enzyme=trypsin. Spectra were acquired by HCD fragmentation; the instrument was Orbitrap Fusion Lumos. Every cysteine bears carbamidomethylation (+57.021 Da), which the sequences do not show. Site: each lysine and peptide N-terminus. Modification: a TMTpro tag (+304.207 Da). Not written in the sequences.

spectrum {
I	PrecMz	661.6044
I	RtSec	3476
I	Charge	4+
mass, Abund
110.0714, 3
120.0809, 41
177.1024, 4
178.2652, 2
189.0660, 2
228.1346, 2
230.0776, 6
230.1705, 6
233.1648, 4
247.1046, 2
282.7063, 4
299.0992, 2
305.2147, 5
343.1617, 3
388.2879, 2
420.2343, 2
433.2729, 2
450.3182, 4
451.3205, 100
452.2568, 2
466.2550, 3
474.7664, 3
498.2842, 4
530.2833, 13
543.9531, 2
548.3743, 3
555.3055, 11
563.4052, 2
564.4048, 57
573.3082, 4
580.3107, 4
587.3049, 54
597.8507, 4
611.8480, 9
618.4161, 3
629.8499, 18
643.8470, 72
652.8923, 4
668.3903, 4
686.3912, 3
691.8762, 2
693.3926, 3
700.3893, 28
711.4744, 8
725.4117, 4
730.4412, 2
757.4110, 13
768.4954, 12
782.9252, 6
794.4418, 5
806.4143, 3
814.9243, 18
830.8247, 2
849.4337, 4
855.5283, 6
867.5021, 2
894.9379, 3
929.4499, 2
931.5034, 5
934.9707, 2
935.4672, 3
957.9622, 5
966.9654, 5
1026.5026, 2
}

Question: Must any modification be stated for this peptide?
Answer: Yes - oxidation on M3.

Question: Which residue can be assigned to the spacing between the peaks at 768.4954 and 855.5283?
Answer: The step is 87.0329; serine (S) has residue mass 87.0320 and matches it.

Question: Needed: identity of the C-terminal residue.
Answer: Lysine, K.

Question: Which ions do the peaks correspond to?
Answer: 451.3205 y1 +K, 564.4048 y2 +I, 282.7063 y2 2+, 711.4744 y3 +F, 768.4954 y4 +G, 855.5283 y5 +S, 433.2729 b2 +GA, 580.3107 b3 +M[Oxidation], 693.3926 b4 +I, 794.4418 b5 +T, 931.5034 b6 +H, 466.2550 b6 2+, 530.2833 b7 2+ +Q, 587.3049 b8 2+ +N, 643.8470 b9 2+ +I, 700.3893 b10 2+ +I, 757.4110 b11 2+ +N, 814.9243 b12 2+ +D, 894.9379 b13 2+ +C, 966.9654 b15 2+ +SG, 730.4412 b5-CH4SO, 867.5021 b6-CH4SO, 691.8762 b10-NH3 2+, 806.4143 b12-NH3 2+, 929.4499 b14-H2O 2+, 957.9622 b15-H2O 2+, 228.1346 internal NI, 230.0776 internal ND, 343.1617 internal IND, 110.0714 imm H, 120.0809 imm F, 305.2147 cleaved tag

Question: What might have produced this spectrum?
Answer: GAM[Oxidation]ITHQNIINDCSGFIK
Chance of being right: 0.99
Other candidates: -

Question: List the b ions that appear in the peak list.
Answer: b2, b3, b4, b5, b6, b7, b8, b9, b10, b11, b12, b13 and b15.

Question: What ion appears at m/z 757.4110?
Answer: The peak at m/z 757.4110 is the ion b11 2+, which here means the first 11 residues (GAMITHQNIIN), charge 2+.

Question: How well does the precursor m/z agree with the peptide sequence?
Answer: The theoretical value, m/z 661.6024, yields a relative error of +3.0 ppm.

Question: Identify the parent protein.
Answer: Long-chain-fatty-acid--CoA ligase 1 (Acsl1, P41216), residues 286 to 303.